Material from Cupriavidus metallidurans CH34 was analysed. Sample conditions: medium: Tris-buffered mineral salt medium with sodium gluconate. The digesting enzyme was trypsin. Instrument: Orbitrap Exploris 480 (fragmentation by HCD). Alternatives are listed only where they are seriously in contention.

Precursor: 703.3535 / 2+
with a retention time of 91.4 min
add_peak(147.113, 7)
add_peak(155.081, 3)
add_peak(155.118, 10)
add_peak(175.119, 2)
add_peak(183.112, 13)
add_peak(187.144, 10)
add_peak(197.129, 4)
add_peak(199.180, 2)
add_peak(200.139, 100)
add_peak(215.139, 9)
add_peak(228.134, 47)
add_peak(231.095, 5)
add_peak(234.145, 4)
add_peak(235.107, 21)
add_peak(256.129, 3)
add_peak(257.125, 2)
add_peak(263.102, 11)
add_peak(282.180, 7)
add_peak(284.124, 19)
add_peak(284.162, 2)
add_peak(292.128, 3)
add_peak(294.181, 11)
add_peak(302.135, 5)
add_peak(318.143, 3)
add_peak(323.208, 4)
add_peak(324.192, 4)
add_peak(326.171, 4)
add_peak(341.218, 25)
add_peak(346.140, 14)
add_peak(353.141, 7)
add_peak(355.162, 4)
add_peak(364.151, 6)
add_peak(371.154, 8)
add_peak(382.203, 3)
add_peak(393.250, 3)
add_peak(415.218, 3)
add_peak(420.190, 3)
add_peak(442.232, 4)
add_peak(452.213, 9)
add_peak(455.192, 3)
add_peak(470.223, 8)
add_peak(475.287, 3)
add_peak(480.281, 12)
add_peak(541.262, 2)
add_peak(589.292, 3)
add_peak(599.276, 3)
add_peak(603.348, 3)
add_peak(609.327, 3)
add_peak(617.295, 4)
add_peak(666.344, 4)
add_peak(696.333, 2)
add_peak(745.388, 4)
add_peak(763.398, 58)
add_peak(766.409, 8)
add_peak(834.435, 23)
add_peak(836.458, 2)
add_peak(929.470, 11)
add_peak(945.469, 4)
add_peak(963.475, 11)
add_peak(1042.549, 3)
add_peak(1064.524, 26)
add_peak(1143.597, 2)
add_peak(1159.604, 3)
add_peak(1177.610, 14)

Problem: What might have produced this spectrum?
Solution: {"DFTLYYQQISK": "firm"}

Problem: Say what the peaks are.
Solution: y_1+ 147.113; y_2+ 234.145; y_4+ 475.287; y_5+ 603.348; y_6+ 766.409; y_7+ 929.470; y_8+ 1042.549; y_9+ 1143.597; b_2+ 263.102; b_3+ 364.151; b_3-H2O+ 346.140; a_2+ 235.107
Likely co-fragmented peptide: NLLTEAPGESVFK/2 at m/z 702.87, with b_2+ 228.134; y_2+ 294.181; b_3+ 341.218; y_3+ 393.250; y_4+ 480.281; y_5+ 609.327; y_6+ 666.344; y_7+ 763.398; y_8+ 834.435; y_9+ 963.475; y_10+ 1064.524; y_11+ 1177.610